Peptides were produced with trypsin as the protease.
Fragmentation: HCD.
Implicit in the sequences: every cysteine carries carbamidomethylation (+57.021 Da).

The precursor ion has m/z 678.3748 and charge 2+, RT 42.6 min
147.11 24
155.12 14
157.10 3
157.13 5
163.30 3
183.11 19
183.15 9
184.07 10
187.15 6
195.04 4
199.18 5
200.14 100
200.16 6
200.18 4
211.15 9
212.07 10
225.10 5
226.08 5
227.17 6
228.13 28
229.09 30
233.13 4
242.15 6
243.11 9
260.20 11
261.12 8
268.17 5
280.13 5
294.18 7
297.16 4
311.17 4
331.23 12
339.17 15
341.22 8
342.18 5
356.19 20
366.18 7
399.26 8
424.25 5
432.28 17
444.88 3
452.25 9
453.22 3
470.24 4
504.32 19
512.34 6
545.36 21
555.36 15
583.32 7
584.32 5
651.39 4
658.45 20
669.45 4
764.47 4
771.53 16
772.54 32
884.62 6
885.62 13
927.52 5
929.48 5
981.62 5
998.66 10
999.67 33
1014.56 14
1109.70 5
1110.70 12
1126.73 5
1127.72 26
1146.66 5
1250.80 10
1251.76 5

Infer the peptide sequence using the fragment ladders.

From precursor m/z 678.3748 and charge 2+, the neutral mass comes to 1354.735 Da.

The y ladder begins at 19.018 (water plus a proton) and is read from the C-terminus:
y1 147.11: +128.09 = K
y2 294.18: +147.07 = F
y4 504.32: +210.14 = maybe L/I + P; order not shown
y5 651.39: +147.07 = F
y6 764.47: +113.08 = L/I
y7 927.52: +163.05 = Y
y8 1014.56: +87.04 = S
From the end of the y ladder to the whole peptide (MH+): 341.18 = a gap that this step does not resolve

b ladder, read from the N-terminal end, beginning with a proton (1.007):
b2 229.09: +228.08 = maybe M + P, or N + N; order not shown
b3 342.18: +113.09 = L/I

These steps get as far as [228.08 Da]LSYLF[210.14 Da]FK, leaving the gaps open. L is written for L/I.

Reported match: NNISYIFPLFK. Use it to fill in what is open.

228.08: NN, 228.086 by calculation
210.14: PL, 210.137 by calculation
Whole peptide: calculated 1354.729 Da, measured 1354.735.

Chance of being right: 99%
Ions assigned:
147.11  y1
212.07  b2-NH3
229.09  b2
294.18  y2
342.18  b3
504.32  y4
651.39  y5
764.47  y6
927.52  y7
1014.56  y8
Likely co-fragmented peptide: NLQNLLILTAIK (2+), giving b2 228.13, y2 260.20, y3 331.23, b3 356.19, y4 432.28, b4 470.24, y5 545.36, y6 658.45, y7 771.53, y8 884.62, y9 998.66